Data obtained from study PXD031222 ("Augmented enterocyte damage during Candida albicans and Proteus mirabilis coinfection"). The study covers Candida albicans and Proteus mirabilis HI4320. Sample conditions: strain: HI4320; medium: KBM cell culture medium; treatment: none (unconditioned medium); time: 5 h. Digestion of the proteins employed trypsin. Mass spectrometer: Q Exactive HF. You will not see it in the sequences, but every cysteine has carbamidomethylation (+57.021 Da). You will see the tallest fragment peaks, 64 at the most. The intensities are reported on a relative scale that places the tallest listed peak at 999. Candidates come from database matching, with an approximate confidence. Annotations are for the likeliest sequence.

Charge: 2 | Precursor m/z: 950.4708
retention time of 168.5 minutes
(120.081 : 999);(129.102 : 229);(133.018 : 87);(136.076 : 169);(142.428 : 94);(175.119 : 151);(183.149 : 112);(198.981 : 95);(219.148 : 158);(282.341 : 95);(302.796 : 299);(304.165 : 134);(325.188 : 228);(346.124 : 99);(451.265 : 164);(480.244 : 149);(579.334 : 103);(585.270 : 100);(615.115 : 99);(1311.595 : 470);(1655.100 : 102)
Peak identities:
175.119 y1 +R
451.265 y3 +IY
1311.595 y11
304.165 b3 +GVF
129.102 a2
120.081 imm(F)
136.076 imm(Y)
Possible sequences:
- GVFVSVPDMASIMDIYR | high
Calculated monoisotopic mass: 1898.9270 Da; Backbone bonds with an ion: 4 of 16; Measured neutral mass: 1898.927 Da; Stretches of unproven order: G1-F3, V4-V6, P7-D14, I15-Y16